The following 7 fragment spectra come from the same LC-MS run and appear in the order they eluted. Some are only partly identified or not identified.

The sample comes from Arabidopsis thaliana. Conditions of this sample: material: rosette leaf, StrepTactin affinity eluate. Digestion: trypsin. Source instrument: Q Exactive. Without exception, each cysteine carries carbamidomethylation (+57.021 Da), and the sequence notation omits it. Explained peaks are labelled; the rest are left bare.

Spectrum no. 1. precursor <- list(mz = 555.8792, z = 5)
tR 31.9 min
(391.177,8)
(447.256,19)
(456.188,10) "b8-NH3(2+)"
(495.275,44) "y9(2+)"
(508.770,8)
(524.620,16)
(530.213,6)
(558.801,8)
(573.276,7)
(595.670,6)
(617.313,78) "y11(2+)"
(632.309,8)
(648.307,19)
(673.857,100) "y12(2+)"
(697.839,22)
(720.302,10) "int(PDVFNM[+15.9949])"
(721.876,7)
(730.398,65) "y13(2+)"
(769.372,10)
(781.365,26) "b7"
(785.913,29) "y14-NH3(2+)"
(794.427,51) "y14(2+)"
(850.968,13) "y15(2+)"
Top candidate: AHPDVFNM[+15.9949]M[+15.9949]LQILEDGRLTDSKGR
Assignment confidence: 0.90
Monoisotopic mass: 2774.3480 Da; Intensity explained: 75%; Residues the ladder does not order: A1-N7, E14-D15, G16-R24

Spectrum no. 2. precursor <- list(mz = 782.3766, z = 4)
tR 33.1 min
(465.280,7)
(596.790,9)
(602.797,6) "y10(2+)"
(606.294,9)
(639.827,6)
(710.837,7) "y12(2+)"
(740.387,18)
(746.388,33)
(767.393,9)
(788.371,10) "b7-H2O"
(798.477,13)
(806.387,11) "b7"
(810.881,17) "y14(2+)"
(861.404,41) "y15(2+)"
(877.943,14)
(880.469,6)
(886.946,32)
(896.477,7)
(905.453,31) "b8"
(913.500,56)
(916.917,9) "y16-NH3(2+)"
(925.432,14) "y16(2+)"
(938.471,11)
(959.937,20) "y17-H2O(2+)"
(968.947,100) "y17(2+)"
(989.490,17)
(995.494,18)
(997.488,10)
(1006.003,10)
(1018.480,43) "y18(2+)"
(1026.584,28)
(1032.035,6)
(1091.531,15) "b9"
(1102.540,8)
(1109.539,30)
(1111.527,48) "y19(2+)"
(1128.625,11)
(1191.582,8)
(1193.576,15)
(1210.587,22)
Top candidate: HLYSGFTVWVSQTEATDEESAKEEARR
Assignment confidence: 0.90
Monoisotopic mass: 3125.4690 Da; Intensity explained: 47%; Residues the ladder does not order: H1-T7, E14-A15, T16-D17, E18-R27

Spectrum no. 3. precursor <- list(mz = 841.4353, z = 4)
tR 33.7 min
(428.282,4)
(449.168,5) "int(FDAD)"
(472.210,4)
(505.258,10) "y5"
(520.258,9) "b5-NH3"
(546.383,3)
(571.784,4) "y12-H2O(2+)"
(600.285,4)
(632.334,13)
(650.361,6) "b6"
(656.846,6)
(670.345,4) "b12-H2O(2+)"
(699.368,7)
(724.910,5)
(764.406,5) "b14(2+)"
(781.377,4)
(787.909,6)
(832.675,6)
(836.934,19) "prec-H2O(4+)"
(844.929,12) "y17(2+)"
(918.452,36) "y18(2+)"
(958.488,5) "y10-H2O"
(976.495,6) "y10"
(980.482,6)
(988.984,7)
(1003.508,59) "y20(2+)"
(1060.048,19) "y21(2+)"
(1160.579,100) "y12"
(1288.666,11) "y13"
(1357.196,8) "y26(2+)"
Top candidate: QASHLLKYDSTLGIFDADVKPSGETAISVDGK
Assignment confidence: 0.90
Monoisotopic mass: 3361.7042 Da; Intensity explained: 81%; Residues the ladder does not order: Q1-L6, K7-T11, G13-I14, D16-V19, P21-S22, G23-I27, S28-K32

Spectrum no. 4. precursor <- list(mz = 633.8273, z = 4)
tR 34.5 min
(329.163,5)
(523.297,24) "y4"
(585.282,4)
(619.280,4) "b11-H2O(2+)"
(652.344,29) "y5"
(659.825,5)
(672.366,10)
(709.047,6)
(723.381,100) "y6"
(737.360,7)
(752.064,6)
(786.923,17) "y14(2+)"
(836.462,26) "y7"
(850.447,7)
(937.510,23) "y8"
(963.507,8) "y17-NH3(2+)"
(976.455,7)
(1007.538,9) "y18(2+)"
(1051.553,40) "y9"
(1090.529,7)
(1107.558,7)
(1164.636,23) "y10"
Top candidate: FNEQAEQIHSAIINTIAEGKYR
Assignment confidence: 0.90
Monoisotopic mass: 2531.2769 Da; Intensity explained: 81%; Residues the ladder does not order: F1-Q4, A5-I8, H9-I12, G19-R22

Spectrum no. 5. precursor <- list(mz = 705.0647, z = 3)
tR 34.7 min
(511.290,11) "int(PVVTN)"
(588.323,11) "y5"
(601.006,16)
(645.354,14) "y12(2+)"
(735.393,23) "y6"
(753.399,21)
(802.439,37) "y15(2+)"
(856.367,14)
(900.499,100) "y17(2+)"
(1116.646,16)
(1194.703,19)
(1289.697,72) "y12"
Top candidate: SLIPVVTNPSTGLVFGNNRK
Assignment confidence: 0.90
Monoisotopic mass: 2112.1691 Da; Intensity explained: 76%; Residues the ladder does not order: S1-I3, P4-V5, V6-N8, P9-V14, G16-K20

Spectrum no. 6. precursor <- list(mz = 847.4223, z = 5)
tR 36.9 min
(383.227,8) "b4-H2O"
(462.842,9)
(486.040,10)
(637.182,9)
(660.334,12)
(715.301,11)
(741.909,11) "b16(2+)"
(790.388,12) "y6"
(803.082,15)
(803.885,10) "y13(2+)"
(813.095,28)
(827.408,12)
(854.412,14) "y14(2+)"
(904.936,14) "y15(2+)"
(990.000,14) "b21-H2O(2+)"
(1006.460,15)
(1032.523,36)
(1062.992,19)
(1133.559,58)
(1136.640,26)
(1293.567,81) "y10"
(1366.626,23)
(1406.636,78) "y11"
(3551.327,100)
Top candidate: LTSVFGGAAKPPKGGNPDSNTLISDTTTVICLDDYHSLDR
Assignment confidence: 0.60

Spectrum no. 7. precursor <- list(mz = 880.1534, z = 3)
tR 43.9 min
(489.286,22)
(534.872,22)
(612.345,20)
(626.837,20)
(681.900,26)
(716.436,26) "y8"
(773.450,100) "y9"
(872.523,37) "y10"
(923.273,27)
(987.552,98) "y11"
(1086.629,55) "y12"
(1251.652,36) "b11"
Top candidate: ILETYKGFEGLTSLVDVGGGIGATLK
Assignment confidence: 0.60